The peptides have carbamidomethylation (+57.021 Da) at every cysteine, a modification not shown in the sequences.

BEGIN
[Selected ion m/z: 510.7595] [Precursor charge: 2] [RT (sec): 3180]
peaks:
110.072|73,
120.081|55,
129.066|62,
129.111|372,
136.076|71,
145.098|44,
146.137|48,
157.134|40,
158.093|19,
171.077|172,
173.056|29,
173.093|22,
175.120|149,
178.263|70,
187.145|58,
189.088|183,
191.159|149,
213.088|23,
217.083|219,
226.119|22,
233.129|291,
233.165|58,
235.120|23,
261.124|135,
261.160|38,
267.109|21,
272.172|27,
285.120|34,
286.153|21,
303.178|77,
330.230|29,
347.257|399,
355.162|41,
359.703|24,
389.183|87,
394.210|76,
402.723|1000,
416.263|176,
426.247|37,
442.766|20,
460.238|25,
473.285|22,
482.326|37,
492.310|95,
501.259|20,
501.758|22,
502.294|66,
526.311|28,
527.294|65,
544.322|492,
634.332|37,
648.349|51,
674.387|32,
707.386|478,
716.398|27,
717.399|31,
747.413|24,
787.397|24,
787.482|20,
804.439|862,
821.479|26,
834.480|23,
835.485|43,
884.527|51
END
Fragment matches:
175.120 y1+
303.178 y2+
416.263 y3+
544.322 y4+
707.386 y5+
804.439 y6+
402.723 y6++
460.238 y7++
217.083 b2+
158.093 y1-NH3+
286.153 y2-NH3+
526.311 y4-H2O+
527.294 y4-NH3+
394.210 y6-NH3++
189.088 a2+
501.758 precursor-H2O++
213.088 internal DP
233.129 internal PY-CO
261.124 internal PY
389.183 internal PYQ
136.076 immonium Y
First choice: TDPYQLQR
Confidence: secure
Competing matches: none in contention
PTMs: none; Molecular formula: C44H69N13O15; Cleavages seen: 7 of 7; Protein match: Ferrichrome-iron transporter, receptor protein (fhuA, Q2JYH7); Protein positions: 160-167; Species: Rhizobium etli; Neutral mass: 1019.504 Da; Residues whose order the peaks leave open: none

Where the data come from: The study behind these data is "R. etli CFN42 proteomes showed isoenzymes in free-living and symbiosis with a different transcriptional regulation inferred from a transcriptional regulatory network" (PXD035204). The material is from Rhizobium etli CFN 42. Conditions of this sample: strain: CFN42; material: free-living cells; setting: free-living culture; time: 6 h growth; medium: minimal medium with ammonium chloride and succinate. Proteins were digested with trypsin. Peptides were fragmented with HCD and the spectra were recorded on LTQ.